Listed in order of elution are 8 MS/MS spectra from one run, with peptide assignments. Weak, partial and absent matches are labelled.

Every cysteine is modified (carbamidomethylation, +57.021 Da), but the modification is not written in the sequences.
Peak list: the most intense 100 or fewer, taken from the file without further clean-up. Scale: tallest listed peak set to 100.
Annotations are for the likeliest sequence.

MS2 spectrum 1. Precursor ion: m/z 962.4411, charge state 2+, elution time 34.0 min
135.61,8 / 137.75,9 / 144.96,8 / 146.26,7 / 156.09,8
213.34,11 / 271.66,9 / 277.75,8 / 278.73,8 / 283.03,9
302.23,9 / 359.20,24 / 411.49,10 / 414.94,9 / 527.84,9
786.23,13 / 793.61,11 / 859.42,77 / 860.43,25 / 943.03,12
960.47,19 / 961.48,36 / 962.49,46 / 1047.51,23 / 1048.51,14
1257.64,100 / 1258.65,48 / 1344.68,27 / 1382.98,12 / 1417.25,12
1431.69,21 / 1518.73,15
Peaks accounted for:
359.20 y3
859.42 y9
960.47 y10
1047.51 y11
1257.64 y13
1344.68 y14
1431.69 y15
1518.73 y16
860.43 y9 13C
1048.51 y11 13C
1258.65 y13 13C
Top candidate: GCSTSSSPLSTPSSSAAPSR
How sure: good
Modified residues: only the fixed ones | Molecular formula: C75H126N24O33S | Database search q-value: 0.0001

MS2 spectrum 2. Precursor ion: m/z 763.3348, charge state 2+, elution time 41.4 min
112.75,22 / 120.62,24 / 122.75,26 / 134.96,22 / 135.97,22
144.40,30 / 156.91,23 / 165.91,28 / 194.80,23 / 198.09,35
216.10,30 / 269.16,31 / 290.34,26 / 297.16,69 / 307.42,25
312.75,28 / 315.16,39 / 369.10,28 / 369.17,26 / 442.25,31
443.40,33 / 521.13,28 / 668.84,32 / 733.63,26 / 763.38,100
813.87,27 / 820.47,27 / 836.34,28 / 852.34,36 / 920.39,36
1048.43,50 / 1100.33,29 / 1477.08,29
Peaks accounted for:
836.34 y7
216.10 b3
315.16 b4
1048.43 y9-CH4SO
198.09 b3-H2O
297.16 b4-H2O
Top candidate: AGSVVEM(ox)QGDEMTR
How sure: speculative
Not ruled out: AGSVVEMQGDEM(ox)TR [speculative]
Positional isomers that this scan does not fully resolve.

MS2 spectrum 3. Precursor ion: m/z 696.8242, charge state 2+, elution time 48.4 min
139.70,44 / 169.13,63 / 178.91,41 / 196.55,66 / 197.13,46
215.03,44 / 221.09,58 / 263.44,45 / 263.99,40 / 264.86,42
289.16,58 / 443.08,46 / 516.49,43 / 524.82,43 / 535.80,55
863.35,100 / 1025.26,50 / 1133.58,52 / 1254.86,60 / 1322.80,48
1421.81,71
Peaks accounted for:
289.16 y2
863.35 y7
221.09 b2
Top candidate: YGIPVTDENDNR
How sure: good
Modified residues: none | Molecular formula: C58H89N17O23 | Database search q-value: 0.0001

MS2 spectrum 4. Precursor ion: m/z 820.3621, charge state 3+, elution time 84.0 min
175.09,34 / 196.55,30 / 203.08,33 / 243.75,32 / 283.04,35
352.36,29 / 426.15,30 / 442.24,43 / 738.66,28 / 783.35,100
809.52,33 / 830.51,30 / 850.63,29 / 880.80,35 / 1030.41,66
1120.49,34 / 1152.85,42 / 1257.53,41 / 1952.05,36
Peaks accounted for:
783.35 y7
1030.41 y9
1257.53 y11
203.08 b2
1120.49 y21-NH3^2+
175.09 a2
Top candidate: MAENSGADALELNLSCPHGMGER
How sure: tentative

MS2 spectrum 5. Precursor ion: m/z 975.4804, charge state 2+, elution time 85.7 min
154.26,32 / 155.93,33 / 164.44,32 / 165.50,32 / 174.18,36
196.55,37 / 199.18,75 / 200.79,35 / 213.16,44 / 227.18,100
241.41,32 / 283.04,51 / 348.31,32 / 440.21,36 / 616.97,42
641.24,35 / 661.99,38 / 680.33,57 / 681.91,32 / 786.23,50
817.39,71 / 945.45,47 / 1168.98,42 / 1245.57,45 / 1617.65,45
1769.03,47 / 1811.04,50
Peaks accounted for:
680.33 y8
817.39 y9
945.45 y11
1245.57 y14
227.18 b2
199.18 a2
Top candidate: IIVDTYGGWGAHGGGAFSGK
How sure: good
Modified residues: none | Molecular formula: C89H128N24O26 | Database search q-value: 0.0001

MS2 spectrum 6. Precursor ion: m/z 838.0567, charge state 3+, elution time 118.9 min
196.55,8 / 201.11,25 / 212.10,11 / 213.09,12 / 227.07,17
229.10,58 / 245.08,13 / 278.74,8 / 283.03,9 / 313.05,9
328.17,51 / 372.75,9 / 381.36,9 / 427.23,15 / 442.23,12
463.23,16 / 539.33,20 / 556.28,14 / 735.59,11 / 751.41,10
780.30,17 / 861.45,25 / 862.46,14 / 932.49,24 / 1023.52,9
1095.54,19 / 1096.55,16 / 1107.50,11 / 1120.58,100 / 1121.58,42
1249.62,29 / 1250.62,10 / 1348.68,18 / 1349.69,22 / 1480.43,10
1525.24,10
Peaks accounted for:
463.23 y4
861.45 y8
932.49 y9
1095.54 y10
245.08 b2
780.30 b7
227.07 b2-H2O
442.23 DLVN internal
862.46 y8 13C
1096.55 y10 13C
Top candidate: EDFGGHHPDPNLTYAADLVNAMK
How sure: good
Modified residues: none | Molecular formula: C110H162N30O36S | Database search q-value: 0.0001

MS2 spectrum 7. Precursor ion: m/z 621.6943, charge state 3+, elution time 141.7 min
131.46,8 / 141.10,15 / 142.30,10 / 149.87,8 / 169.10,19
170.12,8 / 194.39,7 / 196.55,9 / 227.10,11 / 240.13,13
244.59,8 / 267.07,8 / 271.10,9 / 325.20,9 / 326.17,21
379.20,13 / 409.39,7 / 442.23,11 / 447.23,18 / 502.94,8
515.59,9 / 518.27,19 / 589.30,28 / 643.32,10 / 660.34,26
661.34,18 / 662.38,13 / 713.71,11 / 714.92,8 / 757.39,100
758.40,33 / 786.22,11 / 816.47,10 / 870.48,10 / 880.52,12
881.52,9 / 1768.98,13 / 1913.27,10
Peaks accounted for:
447.23 y4
518.27 y5
589.30 y6
660.34 y7
757.39 y8
379.20 y8^2+
870.48 y9
880.52 b9
643.32 y7-NH3
141.10 PA-CO internal
169.10 PA internal
227.10 PE internal
240.13 PAA internal
326.17 PEV internal
661.34 y7 13C
758.40 y8 13C
881.52 b9 13C
Top candidate: LGLPEVTLGLLPAAAGSQR
How sure: good
Modified residues: none | Molecular formula: C83H143N23O25 | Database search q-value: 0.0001

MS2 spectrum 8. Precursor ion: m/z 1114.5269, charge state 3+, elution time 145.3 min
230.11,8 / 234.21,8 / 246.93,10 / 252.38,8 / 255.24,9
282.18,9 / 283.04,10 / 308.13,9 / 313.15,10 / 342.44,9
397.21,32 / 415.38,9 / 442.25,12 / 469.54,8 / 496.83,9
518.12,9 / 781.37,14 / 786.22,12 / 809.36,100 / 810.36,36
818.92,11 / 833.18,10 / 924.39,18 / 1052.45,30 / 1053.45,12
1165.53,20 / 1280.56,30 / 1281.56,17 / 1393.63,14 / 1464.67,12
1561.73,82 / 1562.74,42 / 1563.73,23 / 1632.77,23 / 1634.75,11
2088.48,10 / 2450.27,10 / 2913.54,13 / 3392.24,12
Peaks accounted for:
809.36 y6
924.39 y7
1052.45 y8
1165.53 y9
1280.56 y10
1393.63 y11
1464.67 y12
1561.73 y13
781.37 y13^2+
1632.77 y14
230.11 TQ internal
282.18 LAP internal
397.21 PAID internal
810.36 y6 13C
1053.45 y8 13C
1281.56 y10 13C
1562.74 y13 13C
1563.73 y13 13C2
Top candidate: AVTTGDFSMAADVTQTLAPAIDIQDPYNMER
How sure: good
Modified residues: none | Molecular formula: C143H225N37O51S2 | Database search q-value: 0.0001

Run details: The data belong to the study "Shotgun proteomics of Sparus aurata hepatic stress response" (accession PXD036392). Origin (species): Sparus aurata. Conditions of this sample: material: liver; trial: hypoxia; time: 48 h. Digestion of the proteins employed trypsin. Source instrument: Q Exactive.